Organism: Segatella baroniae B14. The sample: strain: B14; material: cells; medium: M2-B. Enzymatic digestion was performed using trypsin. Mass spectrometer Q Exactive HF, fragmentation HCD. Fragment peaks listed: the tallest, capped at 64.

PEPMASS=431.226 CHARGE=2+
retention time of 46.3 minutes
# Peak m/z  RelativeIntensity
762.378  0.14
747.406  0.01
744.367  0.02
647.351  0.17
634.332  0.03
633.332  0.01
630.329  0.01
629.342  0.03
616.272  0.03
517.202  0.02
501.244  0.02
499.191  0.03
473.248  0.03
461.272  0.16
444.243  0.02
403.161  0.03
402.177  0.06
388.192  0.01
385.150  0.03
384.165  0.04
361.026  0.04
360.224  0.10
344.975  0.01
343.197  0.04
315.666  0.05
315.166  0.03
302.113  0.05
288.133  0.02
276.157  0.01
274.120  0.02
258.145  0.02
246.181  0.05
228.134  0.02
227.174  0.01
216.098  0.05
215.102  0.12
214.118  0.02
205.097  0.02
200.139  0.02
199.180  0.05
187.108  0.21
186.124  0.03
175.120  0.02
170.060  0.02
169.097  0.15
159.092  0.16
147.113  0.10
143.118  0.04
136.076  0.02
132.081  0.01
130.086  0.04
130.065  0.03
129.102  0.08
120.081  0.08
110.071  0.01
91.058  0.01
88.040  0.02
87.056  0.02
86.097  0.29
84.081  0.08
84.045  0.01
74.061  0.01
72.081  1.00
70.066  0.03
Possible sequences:
#1 VDWTNVK	confident, 99%
PTMs: none
Calculated mass: 860.4392 Da
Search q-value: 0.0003
From protein: Uncharacterized protein (PBR_1730, D8DW09)
Taxon: Segatella baroniae
Neutral mass: 860.437 Da
Order not fixed by the main ion series: none
Fragment annotation: 72.081: immonium V | 187.108: a2 | 647.351: y5 | 159.092: immonium W | 461.272: y4 | 762.378: y6 | 215.102: b2 | 147.113: y1 | 360.224: y3 | 129.102: y1-H2O | 84.081: immonium K-NH3 | 402.177: int. WTN | 216.098: int. TN | 302.113: int. DW | 246.181: y2 | 315.666: y5-NH3++ | 130.086: y1-NH3 | 343.197: y3-NH3 | 384.165: int. WTN-H2O | 616.272: b5 | 186.124: int. NV-CO | 629.342: y5-H2O | 315.166: int. TNV | 385.150: int. DWT-H2O | 403.161: int. DWT | 501.244: int. WTNV | 517.202: int. DWTN | 274.120: int. DW-CO | 87.056: immonium N | 744.367: y6-H2O | 288.133: int. WT | 444.243: y4-NH3 | 214.118: int. NV | 88.040: immonium D | 630.329: y5-NH3 | 74.061: immonium T